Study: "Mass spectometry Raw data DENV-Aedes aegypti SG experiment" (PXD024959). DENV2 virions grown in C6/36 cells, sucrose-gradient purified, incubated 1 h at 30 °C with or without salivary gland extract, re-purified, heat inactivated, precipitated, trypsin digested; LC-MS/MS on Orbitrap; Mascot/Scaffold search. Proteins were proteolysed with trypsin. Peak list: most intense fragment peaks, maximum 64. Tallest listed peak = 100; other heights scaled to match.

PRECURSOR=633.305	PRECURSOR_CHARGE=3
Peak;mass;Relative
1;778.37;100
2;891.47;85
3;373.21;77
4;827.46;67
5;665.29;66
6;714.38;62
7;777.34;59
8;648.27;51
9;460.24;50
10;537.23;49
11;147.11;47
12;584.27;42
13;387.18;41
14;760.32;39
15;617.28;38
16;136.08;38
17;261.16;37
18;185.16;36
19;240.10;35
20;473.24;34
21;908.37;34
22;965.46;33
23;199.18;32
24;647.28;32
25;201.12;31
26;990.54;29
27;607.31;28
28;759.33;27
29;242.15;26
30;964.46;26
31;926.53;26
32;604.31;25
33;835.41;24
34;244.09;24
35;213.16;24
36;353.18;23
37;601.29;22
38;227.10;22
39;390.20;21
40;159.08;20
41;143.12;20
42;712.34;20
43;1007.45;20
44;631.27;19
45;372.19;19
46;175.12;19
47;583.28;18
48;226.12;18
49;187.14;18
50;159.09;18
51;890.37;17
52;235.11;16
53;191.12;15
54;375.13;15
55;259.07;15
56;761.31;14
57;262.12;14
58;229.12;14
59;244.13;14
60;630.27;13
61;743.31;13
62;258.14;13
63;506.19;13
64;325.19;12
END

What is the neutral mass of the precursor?
The calculation (m/z − 1.00728) × 3 returns 1896.893 Da.

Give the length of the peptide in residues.
The peptide is 16 residues long.

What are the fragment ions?
y6 (778.37); y7-CH4SO (827.46); y5 (665.29); y6-CH4SO (714.38); b7 (777.34); y5-NH3 (648.27); y4 (537.23); y1 (147.11); b4 (387.18); b7-NH3 (760.32); y2 (261.16); int(VL-CO) (185.16); y4-CH4SO (473.24); b8 (908.37); y5-H2O (647.28); int(LD-CO) (201.12); b7-H2O (759.33); int(LQ) (242.15); y8-CH4SO (926.53); int(NE) (244.09); int(VL) (213.16); y5-CH4SO (601.29); y3 (390.20); b2 (159.08); b9 (1007.45); b6-NH3 (631.27); y3-H2O (372.19); b8-H2O (890.37); int(NEM) (375.13); int(FN) (262.12); int(LD) (229.12); y2-NH3 (244.13); int(DFNE) (506.19)

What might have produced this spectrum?
TGLDFNEMVLLQM[Oxidation]ENK (confidence 0.99)

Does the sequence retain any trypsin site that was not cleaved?
Zero missed sites.

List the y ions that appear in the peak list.
y1, y2, y3, y4, y5 and y6.